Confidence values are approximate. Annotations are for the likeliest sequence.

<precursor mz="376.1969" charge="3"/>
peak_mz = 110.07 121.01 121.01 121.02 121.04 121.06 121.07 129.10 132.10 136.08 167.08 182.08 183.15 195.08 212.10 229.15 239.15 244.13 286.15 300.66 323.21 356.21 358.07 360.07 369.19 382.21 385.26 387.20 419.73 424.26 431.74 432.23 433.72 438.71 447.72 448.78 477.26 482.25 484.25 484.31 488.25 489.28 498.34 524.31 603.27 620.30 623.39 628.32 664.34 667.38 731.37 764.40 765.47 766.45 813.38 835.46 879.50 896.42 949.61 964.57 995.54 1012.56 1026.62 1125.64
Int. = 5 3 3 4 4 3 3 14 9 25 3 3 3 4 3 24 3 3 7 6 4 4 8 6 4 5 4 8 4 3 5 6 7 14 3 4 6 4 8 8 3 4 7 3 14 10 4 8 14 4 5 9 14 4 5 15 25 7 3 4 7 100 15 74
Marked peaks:
imm(Y) 136.08
b7-H2O^2 438.71
b5 603.27
y1 132.10
b3 387.20
b2 286.15
b6 731.37
b3-H2O 369.19
b7^2 447.72
y4 524.31
b4 488.25
Suggested sequence: RETTDKYTL
How sure: high
Other candidates: n/a
Modifications: none
Precursor mass error: +2.0 ppm
Share of listed intensity explained: 16%
Backbone bonds with an ion: 7 of 8
Species: Homo sapiens
Precursor neutral mass: 1125.569 Da
Stretches of unproven order: R1-E2

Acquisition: The sample was obtained from Homo sapiens. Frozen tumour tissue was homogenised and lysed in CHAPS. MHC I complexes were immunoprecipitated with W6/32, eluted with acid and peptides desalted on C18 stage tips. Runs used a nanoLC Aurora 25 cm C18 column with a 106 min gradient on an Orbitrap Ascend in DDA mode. Sample conditions: material: primary tumor tissue (large intestine); clinical group: colorectal adenocarcinoma; extract: HLA class I peptides (W6/32 immunoprecipitation). No protease was added before measurement. Data were collected on Orbitrap Ascend.